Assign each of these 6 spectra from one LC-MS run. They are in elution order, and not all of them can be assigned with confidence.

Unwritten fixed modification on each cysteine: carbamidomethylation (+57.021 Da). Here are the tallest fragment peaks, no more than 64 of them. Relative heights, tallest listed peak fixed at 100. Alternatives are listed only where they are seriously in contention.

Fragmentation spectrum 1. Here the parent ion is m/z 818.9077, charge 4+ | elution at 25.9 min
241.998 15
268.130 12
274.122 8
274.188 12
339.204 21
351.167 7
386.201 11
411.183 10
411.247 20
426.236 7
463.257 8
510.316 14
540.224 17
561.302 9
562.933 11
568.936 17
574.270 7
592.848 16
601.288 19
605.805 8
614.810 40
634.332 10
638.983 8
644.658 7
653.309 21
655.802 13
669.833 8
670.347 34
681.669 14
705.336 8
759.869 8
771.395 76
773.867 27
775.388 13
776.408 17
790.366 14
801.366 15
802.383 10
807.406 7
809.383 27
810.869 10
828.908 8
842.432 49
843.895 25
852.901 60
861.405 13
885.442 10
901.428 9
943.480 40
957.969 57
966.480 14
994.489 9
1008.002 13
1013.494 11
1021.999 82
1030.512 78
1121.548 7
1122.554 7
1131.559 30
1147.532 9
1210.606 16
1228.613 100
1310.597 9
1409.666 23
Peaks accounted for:
1228.61: y11
1022.00: b18^2
1030.51: y9
771.40: y6
852.90: b15^2
957.97: b17^2
842.43: y7
943.48: y8
614.81: y11^2
670.35: y5
1131.56: y10
809.38: b14^2
773.87: b13^2
843.90: b15-H2O^2
1409.67: b12
339.20: internal-PLQ
653.31: b5
411.25: y3
601.29: b16^3
540.22: b4
568.94: b15^3
1210.61: y11-H2O
681.67: b18^3
510.32: y4
790.37: b6
655.80: b11^2
775.39: y14-NH3^2
861.41: b7
274.19: y2
1013.49: y9-NH3
386.20: y6^2
411.18: b3
1310.60: b11
901.43: b16^2
1147.53: b10
705.34: b12^2
605.81: y11-H2O^2
638.98: b17^3
669.83: y12-H2O^2
274.12: b2
574.27: b10^2
426.24: internal-SPLQ
Best candidate: LCHELHATGQYVHASPLQPTSTATCVHVR picked at isotope +2 (very high)
Bonds covered: 24 of 28
Protein: YCII-related domain-containing protein (NITINOP_1531, A0A0S4KTL1)
Neutral mass: 3271.602 Da (M+2 peak)
Residues whose order the peaks leave open: L1-C2, T8-Q10, V28-R29

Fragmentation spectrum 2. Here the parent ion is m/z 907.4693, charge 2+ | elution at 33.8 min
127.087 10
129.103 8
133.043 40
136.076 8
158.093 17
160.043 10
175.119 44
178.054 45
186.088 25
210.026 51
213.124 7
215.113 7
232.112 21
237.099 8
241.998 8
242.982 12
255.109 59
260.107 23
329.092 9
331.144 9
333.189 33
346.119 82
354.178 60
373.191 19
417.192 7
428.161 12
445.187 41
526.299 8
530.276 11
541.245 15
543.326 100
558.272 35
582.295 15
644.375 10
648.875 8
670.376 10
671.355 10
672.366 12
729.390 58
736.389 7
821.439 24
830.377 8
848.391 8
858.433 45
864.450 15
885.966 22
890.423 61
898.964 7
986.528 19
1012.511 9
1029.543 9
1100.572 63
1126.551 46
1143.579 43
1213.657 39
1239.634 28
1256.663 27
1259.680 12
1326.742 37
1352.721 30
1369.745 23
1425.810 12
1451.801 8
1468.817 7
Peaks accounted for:
543.33: y5
346.12: b3
729.39: y7
1126.55: y10-NH3
858.43: y8
175.12: y1
1143.58: y10
445.19: b4
133.04: immonium C(cam)
558.27: b5
333.19: y3
1352.72: y12-NH3
1239.63: y11-NH3
1256.66: y11
186.09: b2
260.11: internal-CV
1369.75: y12
232.11: internal-CV-CO
373.19: internal-CVL
158.09: a2
541.25: b5-NH3
428.16: b4-NH3
672.37: y6
530.28: a5
671.36: b6
331.14: internal-ACV
329.09: b3-NH3
1012.51: y9-NH3
1029.54: y9
1451.80: y13-NH3
526.30: y5-NH3
1468.82: y13
417.19: a4
Best candidate: NACVLINK(carb)EGEPIGTR (moderate)
Neutral mass: 1812.924 Da

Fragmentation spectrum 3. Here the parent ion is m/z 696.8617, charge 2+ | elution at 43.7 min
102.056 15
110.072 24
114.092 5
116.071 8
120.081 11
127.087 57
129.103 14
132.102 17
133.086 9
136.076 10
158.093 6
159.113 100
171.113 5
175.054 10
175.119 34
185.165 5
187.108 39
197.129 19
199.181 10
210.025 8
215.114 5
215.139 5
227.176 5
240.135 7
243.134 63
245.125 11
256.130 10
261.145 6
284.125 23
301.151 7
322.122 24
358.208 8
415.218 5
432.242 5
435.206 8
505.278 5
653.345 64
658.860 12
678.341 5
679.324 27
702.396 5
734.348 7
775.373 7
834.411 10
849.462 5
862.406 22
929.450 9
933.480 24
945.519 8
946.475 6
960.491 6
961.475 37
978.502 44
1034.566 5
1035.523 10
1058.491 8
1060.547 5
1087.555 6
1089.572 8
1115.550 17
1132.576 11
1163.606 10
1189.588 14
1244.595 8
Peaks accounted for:
159.11: a2
653.35: y11^2
243.13: y2-H2O
187.11: b2
961.48: b9
933.48: a9
862.41: b8
1115.55: b10-NH3
132.10: y1
102.06: immonium E
1189.59: y10-NH3
120.08: immonium F
1132.58: b10
834.41: a8
1244.60: b11-NH3
945.52: y8-NH3
301.15: internal-K(carb)E
734.35: b6
261.15: y2
1060.55: y9-NH3
171.11: internal-AV
114.09: y1-H2O
415.22: y3-NH3
432.24: y3
Best candidate: SVEDFRGAVK(carb)EL (high)
Bonds covered: 7 of 11
Protein: Dihydroorotate dehydrogenase (pyrD, A0A0S4KTQ5)
Neutral mass: 1391.709 Da
Residues whose order the peaks leave open: E3-R6, G7-A8

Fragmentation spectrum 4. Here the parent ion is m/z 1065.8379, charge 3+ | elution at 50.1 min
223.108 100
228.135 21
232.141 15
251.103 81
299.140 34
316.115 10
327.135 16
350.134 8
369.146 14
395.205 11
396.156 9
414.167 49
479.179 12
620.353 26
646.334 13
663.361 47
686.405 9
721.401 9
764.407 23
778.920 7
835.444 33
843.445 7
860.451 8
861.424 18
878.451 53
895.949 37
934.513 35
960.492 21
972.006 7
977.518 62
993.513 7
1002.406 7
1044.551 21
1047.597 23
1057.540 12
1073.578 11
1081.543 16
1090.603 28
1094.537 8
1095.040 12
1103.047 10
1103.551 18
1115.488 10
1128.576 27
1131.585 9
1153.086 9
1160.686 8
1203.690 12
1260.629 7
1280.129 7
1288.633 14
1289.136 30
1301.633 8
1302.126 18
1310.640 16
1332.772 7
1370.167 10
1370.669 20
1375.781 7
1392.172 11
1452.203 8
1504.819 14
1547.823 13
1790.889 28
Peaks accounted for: none
Best candidate: not identified
Neutral mass: 3194.492 Da

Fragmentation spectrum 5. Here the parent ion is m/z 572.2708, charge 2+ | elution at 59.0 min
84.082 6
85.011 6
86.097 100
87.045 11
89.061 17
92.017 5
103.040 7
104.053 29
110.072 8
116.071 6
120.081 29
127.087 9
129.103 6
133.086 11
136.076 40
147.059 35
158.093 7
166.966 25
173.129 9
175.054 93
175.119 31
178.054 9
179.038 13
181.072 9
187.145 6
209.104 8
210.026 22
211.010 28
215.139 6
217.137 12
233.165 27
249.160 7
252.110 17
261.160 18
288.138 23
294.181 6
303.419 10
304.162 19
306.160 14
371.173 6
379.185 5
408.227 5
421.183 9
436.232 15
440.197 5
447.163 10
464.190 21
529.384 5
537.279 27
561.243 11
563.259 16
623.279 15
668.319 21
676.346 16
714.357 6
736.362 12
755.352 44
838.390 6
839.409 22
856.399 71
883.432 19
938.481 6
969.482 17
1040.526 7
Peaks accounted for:
86.10: immonium L/I
175.05: b1
856.40: y8
755.35: y7
147.06: a1
175.12: y1
104.05: immonium M
120.08: immonium F
537.28: y5
288.14: b2
668.32: y6
969.48: y9
563.26: parent-H2O^2
436.23: y4
158.09: y1-NH3
371.17: b3-H2O
215.14: internal-IT
187.15: internal-IT-CO
838.39: y8-H2O
Best candidate: (carb)-MITSMTGFGR (high)
Bonds covered: 7 of 9
Protein: Stress-induced protein (NITINOP_2785, A0A0S4KWK2)
Neutral mass: 1142.527 Da
Residues whose order the peaks leave open: G7-G9

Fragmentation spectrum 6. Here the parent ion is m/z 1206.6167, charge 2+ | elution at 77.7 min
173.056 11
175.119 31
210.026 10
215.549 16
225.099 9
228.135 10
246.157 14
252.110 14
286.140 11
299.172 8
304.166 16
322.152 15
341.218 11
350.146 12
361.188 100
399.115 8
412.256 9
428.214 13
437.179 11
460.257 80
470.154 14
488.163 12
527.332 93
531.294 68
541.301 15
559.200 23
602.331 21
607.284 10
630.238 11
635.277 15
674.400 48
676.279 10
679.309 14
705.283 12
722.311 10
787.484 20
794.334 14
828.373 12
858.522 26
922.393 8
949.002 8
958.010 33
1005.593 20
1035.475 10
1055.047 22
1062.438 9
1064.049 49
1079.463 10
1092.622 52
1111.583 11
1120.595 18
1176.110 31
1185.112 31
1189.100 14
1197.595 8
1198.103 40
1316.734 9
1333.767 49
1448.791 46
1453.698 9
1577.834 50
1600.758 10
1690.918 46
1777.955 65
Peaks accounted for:
527.33: y5
1777.96: y16
1092.62: y10
1577.83: y14
1064.05: y19^2
1333.77: y12
674.40: y6
1448.79: y13
1690.92: y15
1198.10: parent-NH3^2
958.01: y17^2
175.12: y1
858.52: y8
1055.05: y19-H2O^2
787.48: y7
1005.59: y9
1120.60: y20^2
635.28: b5
246.16: y2
679.31: internal-PDHSLE
350.15: internal-PDH
1111.58: y20-H2O^2
437.18: internal-PDHS
286.14: b2
173.06: b1
607.28: a5
722.31: b6
1079.46: b9
1316.73: y12-NH3
225.10: internal-HS
949.00: y17-H2O^2
Best candidate: (carb)-ELPDHSLEDQLSFALFPAIAR (high)
Bonds covered: 16 of 20
Protein: Pyruvate carboxylase, subunit B (pycB, A0A0S4KV09)
Neutral mass: 2411.219 Da
Residues whose order the peaks leave open: P3-D4, Q10-L11, P17-I19

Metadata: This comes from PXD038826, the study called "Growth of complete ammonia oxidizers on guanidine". Sample origin: Candidatus Nitrospira inopinata. Enzymatic digestion was performed using trypsin. MS/MS on Q Exactive HF, fragmentation by HCD.